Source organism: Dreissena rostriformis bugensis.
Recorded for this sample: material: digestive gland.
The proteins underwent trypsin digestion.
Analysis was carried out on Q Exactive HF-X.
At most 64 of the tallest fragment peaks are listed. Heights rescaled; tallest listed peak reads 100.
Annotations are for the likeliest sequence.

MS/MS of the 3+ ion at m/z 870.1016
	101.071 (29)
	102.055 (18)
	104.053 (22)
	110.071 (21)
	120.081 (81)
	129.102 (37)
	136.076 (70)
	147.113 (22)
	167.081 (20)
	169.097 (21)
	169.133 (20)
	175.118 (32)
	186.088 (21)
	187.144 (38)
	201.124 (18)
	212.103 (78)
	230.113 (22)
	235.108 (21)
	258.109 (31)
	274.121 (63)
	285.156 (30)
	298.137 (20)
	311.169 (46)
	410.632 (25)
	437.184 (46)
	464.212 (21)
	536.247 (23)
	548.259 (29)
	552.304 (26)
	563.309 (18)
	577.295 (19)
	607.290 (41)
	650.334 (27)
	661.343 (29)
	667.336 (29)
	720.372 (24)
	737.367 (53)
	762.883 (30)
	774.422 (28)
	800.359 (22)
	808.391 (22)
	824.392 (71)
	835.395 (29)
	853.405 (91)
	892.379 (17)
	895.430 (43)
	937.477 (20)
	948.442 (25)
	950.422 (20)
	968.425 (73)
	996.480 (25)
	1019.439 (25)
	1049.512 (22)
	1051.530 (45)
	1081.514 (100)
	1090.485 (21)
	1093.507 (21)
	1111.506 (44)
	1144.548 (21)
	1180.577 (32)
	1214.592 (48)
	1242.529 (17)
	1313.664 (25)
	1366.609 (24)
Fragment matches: 1081.514 y9, 853.405 y7, 212.103 b3-H2O, 968.425 y8, 136.076 imm(Y), 1180.577 y10, 175.118 y1, 285.156 VNA internal, 667.336 y5, 835.395 y7-H2O, 101.071 imm(Q), 552.304 y4, 948.442 b9, 230.113 b3, 1144.548 b11, 464.212 b5, 950.422 y8-H2O, 577.295 b6, 102.055 imm(E)
ID: ASAYALQDQPVVNAVIDGEDTLYR [almost certain]
Monoisotopic mass: 2607.2817 Da
Error: +0.5 ppm
Share of listed intensity explained: 36%
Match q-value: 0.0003
Observed mass: 2607.283 Da
Residues whose order the peaks leave open: A1-A3, Y4-A5, Q7-Q9, P10-V11, V12-A14, G18-E19, T21-Y23